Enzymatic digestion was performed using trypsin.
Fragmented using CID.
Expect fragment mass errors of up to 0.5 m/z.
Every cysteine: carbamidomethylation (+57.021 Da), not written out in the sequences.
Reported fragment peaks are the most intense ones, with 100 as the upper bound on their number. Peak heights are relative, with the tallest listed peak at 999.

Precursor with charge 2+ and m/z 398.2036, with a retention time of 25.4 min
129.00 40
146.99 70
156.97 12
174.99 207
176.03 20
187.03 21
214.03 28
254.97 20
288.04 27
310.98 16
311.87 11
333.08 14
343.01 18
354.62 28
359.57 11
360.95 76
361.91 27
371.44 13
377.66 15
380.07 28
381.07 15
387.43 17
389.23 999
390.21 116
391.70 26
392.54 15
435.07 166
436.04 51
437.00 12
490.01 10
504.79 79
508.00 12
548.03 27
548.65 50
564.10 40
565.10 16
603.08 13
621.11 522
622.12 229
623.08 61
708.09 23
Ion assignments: 288.04 = y2 +LR | 435.07 = y3 +F | 564.10 = y4 +E | 708.09 = y6 +SG | 354.62 = y6++ | 360.95 = b4 | 508.00 = b5 +F | 214.03 = b3-H2O | 146.99 = a2 | 174.99 = y1 or b2 | 621.11 = y5 or b6 | 389.23 = parent-H2O++ | 361.91 = b4 iso1 | 436.04 = y3 iso1 | 565.10 = y4 iso1
Ranked matches:
  SSGEFLR [0.99]
Monoisotopic mass: 794.3923 Da | Mass error: +0.5 ppm | Matched intensity: 72% | Backbone bonds with an ion: 4 of 6 | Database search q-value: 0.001 | Measured neutral mass: 794.393 Da